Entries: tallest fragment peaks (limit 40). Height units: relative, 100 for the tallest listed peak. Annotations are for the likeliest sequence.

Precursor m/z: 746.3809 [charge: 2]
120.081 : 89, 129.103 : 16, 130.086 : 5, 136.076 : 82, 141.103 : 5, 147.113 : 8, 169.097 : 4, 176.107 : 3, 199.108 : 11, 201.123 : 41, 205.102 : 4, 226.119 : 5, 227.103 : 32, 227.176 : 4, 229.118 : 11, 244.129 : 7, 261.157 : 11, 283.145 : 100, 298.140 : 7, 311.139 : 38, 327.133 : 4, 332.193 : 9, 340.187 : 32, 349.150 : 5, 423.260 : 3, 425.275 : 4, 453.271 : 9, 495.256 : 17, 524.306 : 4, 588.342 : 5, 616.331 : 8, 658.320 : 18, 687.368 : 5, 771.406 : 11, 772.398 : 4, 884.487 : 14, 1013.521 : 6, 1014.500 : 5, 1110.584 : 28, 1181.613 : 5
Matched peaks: {"147.113": "y1", "261.157": "y2", "226.119": "b2", "658.320": "b6", "129.103": "y1-H2O", "130.086": "y1-NH3", "244.129": "y2-NH3", "201.123": "DL-CO internal", "229.118": "DL internal", "120.081": "Imm-F", "136.076": "Imm-Y"}
Interpretation: QPGDLFEAYLPNK
Confidence in the match: good
Runners-up: none in contention
Mods: none; Molecular formula: C69H102N16O21; Theoretical neutral mass: 1490.7405 Da; Backbone bonds with an ion: 4 of 12; Protein: Neutral trehalase (SAMN04487775_101476, A0A1I3IC39); Protein positions: 348-360; Precursor neutral mass: 1490.747 Da; Order not shown by the fragments: Q1-P2, G3-F6, E7-P11

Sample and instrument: Experimental condition: organism: Treponema pedis; material: cell pellet. The digesting enzyme was trypsin. Note that the instrument was Q Exactive.